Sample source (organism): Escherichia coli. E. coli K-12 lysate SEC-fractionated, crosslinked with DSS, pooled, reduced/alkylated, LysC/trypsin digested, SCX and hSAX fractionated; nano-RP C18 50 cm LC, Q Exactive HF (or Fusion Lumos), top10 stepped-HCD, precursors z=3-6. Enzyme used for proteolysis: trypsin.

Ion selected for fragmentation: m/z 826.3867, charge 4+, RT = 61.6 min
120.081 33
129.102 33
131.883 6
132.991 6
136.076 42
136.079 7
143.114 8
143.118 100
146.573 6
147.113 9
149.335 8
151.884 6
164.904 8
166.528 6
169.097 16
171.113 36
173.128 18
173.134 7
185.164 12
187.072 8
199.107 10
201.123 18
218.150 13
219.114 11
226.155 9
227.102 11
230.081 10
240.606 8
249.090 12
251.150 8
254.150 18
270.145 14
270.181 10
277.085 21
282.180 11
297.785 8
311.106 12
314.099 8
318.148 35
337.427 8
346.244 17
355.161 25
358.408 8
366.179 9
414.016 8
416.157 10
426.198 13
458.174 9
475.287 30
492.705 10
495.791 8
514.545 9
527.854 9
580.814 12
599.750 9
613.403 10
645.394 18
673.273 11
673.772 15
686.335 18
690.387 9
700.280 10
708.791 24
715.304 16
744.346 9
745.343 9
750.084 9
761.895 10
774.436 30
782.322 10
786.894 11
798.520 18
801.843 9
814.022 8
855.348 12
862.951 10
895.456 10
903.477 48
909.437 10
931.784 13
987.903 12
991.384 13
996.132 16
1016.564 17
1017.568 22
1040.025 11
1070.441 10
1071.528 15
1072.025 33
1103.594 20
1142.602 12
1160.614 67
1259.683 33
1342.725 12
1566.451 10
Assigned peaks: immonium F 120.081, y1-H2O 129.102, immonium Y 136.076, a2 143.118, y1 147.113, b2 171.113, int EG 187.072, int PE-CO 199.107, y2-NH3 201.123, y2 218.150, int AF 219.114, int PE 227.102, int M(+15.99)E-CO 249.090, int HL 251.150, b3-CH4SO 254.150, int M(+15.99)E 277.085, int YM(+15.99) 311.106, b3 318.148, y3 346.244, int PEQ 355.161, int DHL 366.179, int YDH 416.157, int PEQA 426.198, int FYM(+15.99) 458.174, y4 475.287, y11++ 580.814, y6 645.394, y7 774.436, y8 903.477, y9 1016.564, y19++ 1071.528, y19++ isotope 1072.025, y10 1103.594, y11-H2O 1142.602, y11 1160.614, y12 1259.683, y13-CH4SO 1342.725
First choice: GIM(+15.99)EGEYDHLPEQAFYM(+15.99)VGSIEEAVEKAK (prob. 0.98)
Calculated monoisotopic mass: 3301.5159 Da; Bonds covered: 14 of 28; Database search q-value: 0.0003; Protein: ATP synthase subunit beta (atpD, P0ABB6); Position in protein: 430-458; Organism: Escherichia coli